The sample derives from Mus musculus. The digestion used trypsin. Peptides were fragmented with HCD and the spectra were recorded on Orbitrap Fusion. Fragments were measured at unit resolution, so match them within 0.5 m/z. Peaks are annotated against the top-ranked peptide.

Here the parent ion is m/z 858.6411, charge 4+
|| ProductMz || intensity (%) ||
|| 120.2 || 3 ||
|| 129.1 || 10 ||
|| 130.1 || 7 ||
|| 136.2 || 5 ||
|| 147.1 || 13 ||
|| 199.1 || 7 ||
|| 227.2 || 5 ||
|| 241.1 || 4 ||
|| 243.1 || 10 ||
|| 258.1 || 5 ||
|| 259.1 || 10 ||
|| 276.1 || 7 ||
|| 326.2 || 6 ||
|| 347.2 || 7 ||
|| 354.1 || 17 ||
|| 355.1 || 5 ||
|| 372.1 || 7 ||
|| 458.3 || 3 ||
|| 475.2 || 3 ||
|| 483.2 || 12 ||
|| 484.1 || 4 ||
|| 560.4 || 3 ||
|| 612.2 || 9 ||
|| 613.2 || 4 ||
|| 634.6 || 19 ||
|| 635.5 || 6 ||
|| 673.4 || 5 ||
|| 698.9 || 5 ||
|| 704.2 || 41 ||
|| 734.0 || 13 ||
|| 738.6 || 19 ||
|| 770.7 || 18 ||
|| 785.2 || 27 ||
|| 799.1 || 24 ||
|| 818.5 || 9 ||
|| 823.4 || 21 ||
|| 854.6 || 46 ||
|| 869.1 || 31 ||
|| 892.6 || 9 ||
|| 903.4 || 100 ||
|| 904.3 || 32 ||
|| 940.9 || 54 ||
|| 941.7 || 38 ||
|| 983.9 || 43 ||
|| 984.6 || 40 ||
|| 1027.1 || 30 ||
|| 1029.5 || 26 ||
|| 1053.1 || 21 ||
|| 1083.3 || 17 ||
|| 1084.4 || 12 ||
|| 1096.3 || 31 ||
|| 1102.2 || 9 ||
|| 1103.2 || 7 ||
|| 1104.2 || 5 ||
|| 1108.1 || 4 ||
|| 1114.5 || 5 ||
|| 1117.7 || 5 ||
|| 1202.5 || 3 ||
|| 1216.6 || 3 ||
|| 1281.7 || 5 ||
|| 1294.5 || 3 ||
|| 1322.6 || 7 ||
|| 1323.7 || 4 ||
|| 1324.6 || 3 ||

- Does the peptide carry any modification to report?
  Yes. On the peptide: cyclisation to pyroglutamate on the N-terminus.

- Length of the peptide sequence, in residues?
  Its length is 28 residues.

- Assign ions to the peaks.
  147.1 -> y1, 276.1 -> y2, 347.2 -> y3, 475.2 -> y4, 634.6 -> y10^2, 698.9 -> y11^2, 892.6 -> y14^2, 704.2 -> y17^3, 823.4 -> y20^3, 869.1 -> y21^3, 903.4 -> y22^3, 940.9 -> y23^3, 983.9 -> y24^3, 1027.1 -> y25^3, 241.1 -> b2, 354.1 -> b3, 483.2 -> b4, 612.2 -> b5, 1322.6 -> b11, 1083.3 -> b18^2, 1029.5 -> b25^3, 1053.1 -> b26^3, 129.1 -> y1-H2O, 258.1 -> y2-H2O, 259.1 -> y2-NH3, 458.3 -> y4-NH3, 1216.6 -> b20-H2O^2, 326.2 -> a3, 136.2 -> immonium Y, 355.1 -> b3 13C, 484.1 -> b4 13C, 613.2 -> b5 13C, 1323.7 -> b11 13C

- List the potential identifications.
  (pyro)-QELEEICHDLEARVEEEEERCQYLQAEK, confident, 99%

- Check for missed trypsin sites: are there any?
  2 found, after R13 and R20.

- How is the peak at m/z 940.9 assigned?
  The peak at m/z 940.9 is assigned to y23^3, which represents the last 23 residues (ICHDLEARVEEEEERCQYLQAEK), charge 3+.

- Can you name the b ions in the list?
  b2, b3, b4, b5, b11, b18, b25 and b26.